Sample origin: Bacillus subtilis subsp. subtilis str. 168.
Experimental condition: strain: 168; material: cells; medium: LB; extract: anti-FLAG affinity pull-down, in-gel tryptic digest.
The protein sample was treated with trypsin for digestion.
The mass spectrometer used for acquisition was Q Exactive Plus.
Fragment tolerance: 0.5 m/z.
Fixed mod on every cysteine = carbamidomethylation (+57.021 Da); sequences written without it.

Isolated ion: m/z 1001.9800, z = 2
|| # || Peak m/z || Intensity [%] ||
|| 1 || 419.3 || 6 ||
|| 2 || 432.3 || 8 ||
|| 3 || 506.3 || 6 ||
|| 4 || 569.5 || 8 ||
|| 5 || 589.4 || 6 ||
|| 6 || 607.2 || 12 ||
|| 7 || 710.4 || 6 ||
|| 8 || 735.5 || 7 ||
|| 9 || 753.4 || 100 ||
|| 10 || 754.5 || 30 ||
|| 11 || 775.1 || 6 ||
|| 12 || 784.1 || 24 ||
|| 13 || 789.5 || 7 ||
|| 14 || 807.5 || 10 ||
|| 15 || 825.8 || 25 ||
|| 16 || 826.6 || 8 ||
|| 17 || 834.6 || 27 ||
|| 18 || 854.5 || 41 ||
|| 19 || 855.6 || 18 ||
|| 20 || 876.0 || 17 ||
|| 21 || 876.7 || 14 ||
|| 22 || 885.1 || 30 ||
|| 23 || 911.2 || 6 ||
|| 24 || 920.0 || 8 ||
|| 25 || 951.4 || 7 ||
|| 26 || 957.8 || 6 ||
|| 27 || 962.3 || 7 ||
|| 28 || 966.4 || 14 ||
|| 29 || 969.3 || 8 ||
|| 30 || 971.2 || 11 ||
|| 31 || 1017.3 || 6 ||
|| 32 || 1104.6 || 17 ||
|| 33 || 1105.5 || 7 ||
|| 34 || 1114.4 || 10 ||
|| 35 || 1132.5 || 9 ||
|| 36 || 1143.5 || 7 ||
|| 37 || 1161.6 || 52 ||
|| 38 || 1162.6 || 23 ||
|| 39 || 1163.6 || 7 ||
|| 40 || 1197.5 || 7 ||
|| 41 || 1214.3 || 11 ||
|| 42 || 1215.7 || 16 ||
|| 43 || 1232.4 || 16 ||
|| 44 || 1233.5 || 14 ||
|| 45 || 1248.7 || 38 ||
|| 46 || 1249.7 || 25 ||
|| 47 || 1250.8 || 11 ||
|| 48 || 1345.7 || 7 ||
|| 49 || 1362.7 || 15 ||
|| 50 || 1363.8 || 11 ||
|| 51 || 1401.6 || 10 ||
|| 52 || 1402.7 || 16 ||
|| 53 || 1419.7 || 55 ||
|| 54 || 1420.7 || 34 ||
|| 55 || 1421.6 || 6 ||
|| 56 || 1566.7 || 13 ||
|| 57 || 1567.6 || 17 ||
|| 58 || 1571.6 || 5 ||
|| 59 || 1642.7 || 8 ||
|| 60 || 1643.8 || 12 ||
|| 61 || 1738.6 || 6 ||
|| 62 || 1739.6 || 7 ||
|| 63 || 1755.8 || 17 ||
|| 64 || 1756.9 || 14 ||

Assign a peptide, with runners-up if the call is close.
AYTTFGNSGSYTPSHAITK [99%]

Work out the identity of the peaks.
753.4 is y7 | 1419.7 is y14 | 1161.6 is y11 | 854.5 is y8 | 1248.7 is y12 | 1420.7 is y14 M+1 | 754.5 is y7 M+1 | 885.1 is y17^2+ | 834.6 is y16^2+ | 1249.7 is y12 M+1 | 784.1 is y15^2+ | 1162.6 is y11 M+1 | 855.6 is y8 M+1 | 1755.8 is b17 | 876.0 is y17-H2O^2+ | 1104.6 is y10 | 1402.7 is y14-NH3 | 1362.7 is y13 | 966.4 is y18^2+ | 1756.9 is b17 M+1 | 1566.7 is y15 | 1363.8 is y13 M+1 | 1132.5 is b11-NH3 | 1642.7 is b16 | 432.3 is y4 | 569.5 is y5 | 1345.7 is y13-NH3 | 1143.5 is y11-H2O | 1105.5 is y10 M+1 | 735.5 is y7-H2O | 710.4 is y14^2+ | 419.3 is b4-H2O | 1571.6 is b15